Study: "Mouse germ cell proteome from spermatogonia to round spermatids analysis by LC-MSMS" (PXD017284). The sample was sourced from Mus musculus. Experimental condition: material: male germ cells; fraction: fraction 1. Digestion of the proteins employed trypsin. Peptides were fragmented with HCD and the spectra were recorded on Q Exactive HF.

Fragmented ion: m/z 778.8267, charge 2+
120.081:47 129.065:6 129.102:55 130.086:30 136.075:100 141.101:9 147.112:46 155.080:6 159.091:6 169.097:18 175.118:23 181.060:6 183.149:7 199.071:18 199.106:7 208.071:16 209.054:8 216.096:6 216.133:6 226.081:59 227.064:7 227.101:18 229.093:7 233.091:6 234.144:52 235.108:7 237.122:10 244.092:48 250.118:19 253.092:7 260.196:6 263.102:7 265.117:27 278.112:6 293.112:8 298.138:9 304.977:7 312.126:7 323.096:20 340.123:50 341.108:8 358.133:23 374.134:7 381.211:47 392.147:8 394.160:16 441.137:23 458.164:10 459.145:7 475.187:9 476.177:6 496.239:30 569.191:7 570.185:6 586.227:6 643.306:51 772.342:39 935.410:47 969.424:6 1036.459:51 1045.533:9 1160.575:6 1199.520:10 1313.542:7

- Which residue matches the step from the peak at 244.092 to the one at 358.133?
  Gap: 114.041 | Match: asparagine (N) | Residue mass: 114.043

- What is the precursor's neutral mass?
  With 1.00728 as the proton mass, (m/z − 1.00728) × 2 = 1555.639 Da.

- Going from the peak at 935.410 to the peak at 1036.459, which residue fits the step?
  Measured gap 101.049 versus residue mass 101.048: a match to threonine (T).

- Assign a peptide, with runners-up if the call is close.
  ENNYTYEFDFSK (confidence 0.99)

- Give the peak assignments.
  immonium Y (136.075) | b2-H2O (226.081) | y1-H2O (129.102) | y2 (234.144) | y5 (643.306) | y8 (1036.459) | b3-H2O (340.123) | b2 (244.092) | y7 (935.410) | immonium F (120.081) | y3 (381.211) | y1 (147.112) | y6 (772.342) | y4 (496.239) | y1-NH3 (130.086) | int. YT (265.117) | b3 (358.133) | int. NY-CO (250.118) | int. TYE (394.160) | int. YT-CO (237.122) | y9 (1199.520) | int. YE (293.112) | b3-NH3 (341.108) | int. FS (235.108) | int. FD (263.102) | int. NN (229.093) | b2-NH3 (227.064) | int. NY (278.112) | y2-H2O (216.133) | a2 (216.096)

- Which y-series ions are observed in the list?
  y1, y2, y3, y4, y5, y6, y7, y8 and y9.

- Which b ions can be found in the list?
  b2 and b3.